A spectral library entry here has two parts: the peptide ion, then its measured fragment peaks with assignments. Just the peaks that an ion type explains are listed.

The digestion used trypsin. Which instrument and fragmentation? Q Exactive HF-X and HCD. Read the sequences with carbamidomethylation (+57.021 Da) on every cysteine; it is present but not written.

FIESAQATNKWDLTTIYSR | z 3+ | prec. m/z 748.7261
120.08 Th / 520 immonium F
136.08 Th / 63 immonium Y
159.09 Th / 54 immonium W
175.12 Th / 77 y_1
200.11 Th / 37 internal AQ
201.13 Th / 37 internal DL-28
215.14 Th / 114 internal LT
229.12 Th / 36 internal DL
233.17 Th / 1000 a_2
261.16 Th / 329 b_2
287.14 Th / 37 internal SAQ
390.21 Th / 78 b_3
425.22 Th / 140 y_3
538.31 Th / 88 y_4
639.36 Th / 173 y_5
641.86 Th / 61 y_10(2+)
740.40 Th / 203 y_6
784.92 Th / 64 y_13(2+)
839.94 Th / 35 y_14-18(2+)
840.44 Th / 74 y_14-17(2+)
848.95 Th / 59 y_14(2+)
853.49 Th / 145 y_7
884.47 Th / 80 y_15(2+)
919.48 Th / 52 y_16-17(2+)
927.98 Th / 199 y_16(2+)
968.52 Th / 170 y_8
983.50 Th / 135 y_17-18(2+)
992.51 Th / 521 y_17(2+)
1049.05 Th / 50 y_18(2+)
1154.60 Th / 171 y_9
1282.70 Th / 39 y_10
1497.78 Th / 35 y_12
Confidence: 99%

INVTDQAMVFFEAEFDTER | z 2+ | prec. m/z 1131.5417
120.08 Th / 154 immonium F
175.12 Th / 159 y_1
201.13 Th / 109 internal VT
211.11 Th / 82 b_2-17
228.14 Th / 794 b_2
327.21 Th / 263 b_3
345.15 Th / 128 internal TDQ
405.21 Th / 184 y_3
520.24 Th / 109 y_4
667.32 Th / 192 y_5
671.34 Th / 121 b_6
724.37 Th / 146 b_7-18
725.37 Th / 94 b_7-17
742.38 Th / 260 b_7
796.36 Th / 156 y_6
867.39 Th / 303 y_7
873.42 Th / 127 b_8
972.49 Th / 132 b_9
996.44 Th / 332 y_8
1143.52 Th / 604 y_9
1290.58 Th / 1000 y_10
1389.66 Th / 539 y_11
1520.70 Th / 667 y_12
1591.73 Th / 316 y_13
Confidence: 99%

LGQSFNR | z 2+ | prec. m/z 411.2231
101.07 Th / 260 immonium Q
112.09 Th / 20 immonium R-17
120.08 Th / 98 immonium F
143.12 Th / 130 a_2
158.09 Th / 29 y_1-17
171.12 Th / 215 b_2
175.12 Th / 160 y_1
186.09 Th / 57 internal GQ
216.10 Th / 86 internal QS
272.14 Th / 78 y_2-17
289.17 Th / 157 y_2
299.18 Th / 66 b_3
317.16 Th / 255 y_5-18(2+)
346.16 Th / 34 y_6-17(2+)
436.24 Th / 171 y_3
506.25 Th / 32 y_4-17
523.27 Th / 655 y_4
633.32 Th / 61 y_5-18
634.30 Th / 104 y_5-17
651.33 Th / 289 y_5
690.34 Th / 39 y_6-18
691.33 Th / 194 y_6-17
708.35 Th / 1000 y_6
Confidence: 99%

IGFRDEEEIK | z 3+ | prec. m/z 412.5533
102.06 Th / 127 immonium E
120.08 Th / 78 immonium F
129.10 Th / 426 y_1-18
130.09 Th / 224 y_1-17
143.12 Th / 271 a_2
147.12 Th / 383 y_1
171.12 Th / 143 b_2
242.19 Th / 47 y_2-18
260.20 Th / 258 y_2
371.23 Th / 41 y_3-18
389.24 Th / 36 y_3
476.23 Th / 30 internal GFRD
533.27 Th / 114 y_8(2+)
552.78 Th / 28 y_9-18(2+)
561.78 Th / 1000 y_9(2+)
948.46 Th / 39 a_8
976.45 Th / 133 b_8
Confidence: 99%